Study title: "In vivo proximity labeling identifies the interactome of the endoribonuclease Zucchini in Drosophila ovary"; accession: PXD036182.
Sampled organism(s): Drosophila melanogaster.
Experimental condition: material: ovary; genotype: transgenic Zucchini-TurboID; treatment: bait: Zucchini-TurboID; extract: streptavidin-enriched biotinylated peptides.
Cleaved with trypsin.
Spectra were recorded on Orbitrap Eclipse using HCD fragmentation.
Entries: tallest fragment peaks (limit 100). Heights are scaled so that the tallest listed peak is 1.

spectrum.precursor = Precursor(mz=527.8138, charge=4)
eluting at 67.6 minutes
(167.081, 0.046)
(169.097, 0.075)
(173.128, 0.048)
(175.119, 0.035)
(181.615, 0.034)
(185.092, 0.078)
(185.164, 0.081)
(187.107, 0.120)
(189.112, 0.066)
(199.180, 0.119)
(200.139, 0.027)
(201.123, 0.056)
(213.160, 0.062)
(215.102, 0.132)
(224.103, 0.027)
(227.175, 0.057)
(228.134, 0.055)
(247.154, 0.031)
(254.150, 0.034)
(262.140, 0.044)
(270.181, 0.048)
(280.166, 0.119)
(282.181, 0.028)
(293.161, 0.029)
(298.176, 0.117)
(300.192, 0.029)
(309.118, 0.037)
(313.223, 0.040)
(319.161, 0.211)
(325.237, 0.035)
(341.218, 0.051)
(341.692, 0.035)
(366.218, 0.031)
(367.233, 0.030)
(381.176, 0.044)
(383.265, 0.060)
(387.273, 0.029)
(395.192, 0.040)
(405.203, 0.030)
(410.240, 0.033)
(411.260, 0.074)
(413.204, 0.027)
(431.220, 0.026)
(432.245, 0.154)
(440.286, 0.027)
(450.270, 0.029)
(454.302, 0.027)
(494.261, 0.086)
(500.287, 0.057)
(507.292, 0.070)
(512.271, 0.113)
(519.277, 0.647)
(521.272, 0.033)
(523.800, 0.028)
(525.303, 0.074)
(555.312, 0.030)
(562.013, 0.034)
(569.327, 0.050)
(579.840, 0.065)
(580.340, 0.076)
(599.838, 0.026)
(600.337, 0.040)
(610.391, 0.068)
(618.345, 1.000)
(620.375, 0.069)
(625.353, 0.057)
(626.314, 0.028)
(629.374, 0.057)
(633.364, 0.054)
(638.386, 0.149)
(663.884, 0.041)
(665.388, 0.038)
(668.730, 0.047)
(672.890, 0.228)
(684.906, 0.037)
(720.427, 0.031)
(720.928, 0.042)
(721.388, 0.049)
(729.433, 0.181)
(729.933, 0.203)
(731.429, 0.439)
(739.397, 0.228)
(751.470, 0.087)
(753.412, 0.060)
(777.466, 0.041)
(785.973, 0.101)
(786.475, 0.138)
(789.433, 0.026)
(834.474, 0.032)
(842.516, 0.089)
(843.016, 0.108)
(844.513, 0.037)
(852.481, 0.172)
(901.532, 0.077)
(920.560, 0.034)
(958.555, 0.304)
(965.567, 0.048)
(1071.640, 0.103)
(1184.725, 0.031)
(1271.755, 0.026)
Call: NGPGVLLLSVLQKFRTTHK
Probability correct: 90%
PTMs: none
Elemental formula: C96H162N28O25
Precursor error: -0.2 ppm
Bonds covered: 8 of 18
Neutral mass: 2107.226 Da
Residues the ladder does not order: N1-P3, G4-V5, L11-K13, F14-K19
Annotation: b4-NH3 309.118; b6-NH3 521.272; y14+++ 562.013; y9++ 579.840; y9++ isotope 580.340; y10++ 629.374; y11-H2O++ 663.884; y11++ 672.890; y12-H2O++ 720.427; y12-H2O++ isotope 720.928; y12++ 729.433; y12++ isotope 729.933; y13-NH3++ 777.466; y13++ 785.973; y13++ isotope 786.475; y6 789.433; b9-NH3 834.474; y14++ 842.516; y14++ isotope 843.016; y16++ 920.560
Probable co-eluting peptide: VDPSIIGGLIVSIGDK [z=3] - b2 215.102; y2 262.140; y3 319.161; y4 432.245; b5 512.271; y5 519.277; y6 618.345; b6 625.353; y7 731.429; b8 739.397; y8 844.513; b9 852.481; y9 901.532; y10 958.555; b10 965.567; y11 1071.640; y12 1184.725; y13 1271.755